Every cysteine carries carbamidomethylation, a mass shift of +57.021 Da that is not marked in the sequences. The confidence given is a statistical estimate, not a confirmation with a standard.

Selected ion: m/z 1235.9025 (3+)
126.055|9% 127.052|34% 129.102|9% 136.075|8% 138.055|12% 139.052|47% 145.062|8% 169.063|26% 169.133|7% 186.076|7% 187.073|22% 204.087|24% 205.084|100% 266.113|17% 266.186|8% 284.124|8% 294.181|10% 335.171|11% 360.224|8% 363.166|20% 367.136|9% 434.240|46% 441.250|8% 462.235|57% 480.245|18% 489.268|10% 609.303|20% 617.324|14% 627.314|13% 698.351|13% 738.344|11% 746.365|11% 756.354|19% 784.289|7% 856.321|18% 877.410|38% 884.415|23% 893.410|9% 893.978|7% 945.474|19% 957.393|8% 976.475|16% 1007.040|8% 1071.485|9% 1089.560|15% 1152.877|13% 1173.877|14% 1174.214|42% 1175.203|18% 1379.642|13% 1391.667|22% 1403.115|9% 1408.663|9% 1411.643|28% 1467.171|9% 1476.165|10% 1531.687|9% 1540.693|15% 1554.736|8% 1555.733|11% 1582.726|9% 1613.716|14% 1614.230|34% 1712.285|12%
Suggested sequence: EGPPVFEQPEMTYEKLM[Oxidation]EYGNMLVMEQENVK
Assignment confidence: about even
Could also be: EGPPVFEQPEM[Oxidation]TYEKLMEYGNMLVMEQENVK, about even
Source protein: Ribulose bisphosphate carboxylase/oxygenase activase, chloroplastic (RCA, P10896)
Peak annotations for the first candidate: y1-H2O at 129.102, Imm-Y at 136.075, b2-H2O at 169.063, b2 at 187.073, b3-H2O at 266.113, b3 at 284.124, int. PPV at 294.181, y3 at 360.224, b4-H2O at 363.166, int. PPVF at 441.250, b5-H2O at 462.235, b5 at 480.245, y4 at 489.268, b6-H2O at 609.303, y5 at 617.324, b6 at 627.314, int. PPVFEQ at 698.351, b7-H2O at 738.344, y6 at 746.365, b7 at 756.354, y7 at 877.410, b8 at 884.415, y8 at 976.475, y9 at 1089.560, y29 3+ at 1173.877, y29 3+ iso1 at 1174.214, y23-CH4SO 2+ at 1379.642, y12 at 1391.667, y23-NH3 2+ at 1403.115, y23 2+ at 1411.643, y24-NH3 2+ at 1467.171, y25-NH3 2+ at 1531.687, y13 at 1554.736, y13 iso1 at 1555.733, y26 2+ at 1613.716, y26 2+ iso1 at 1614.230

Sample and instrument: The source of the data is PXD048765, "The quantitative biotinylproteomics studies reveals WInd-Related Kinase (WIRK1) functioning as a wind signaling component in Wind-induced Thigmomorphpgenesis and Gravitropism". The sample was prepared from Arabidopsis thaliana. The sample: material: aerial parts; treatment: wind 4 m/s for 5 min; genotype: MKK1-TurboID transgenic. Mass spectrometer used: Orbitrap Fusion Lumos.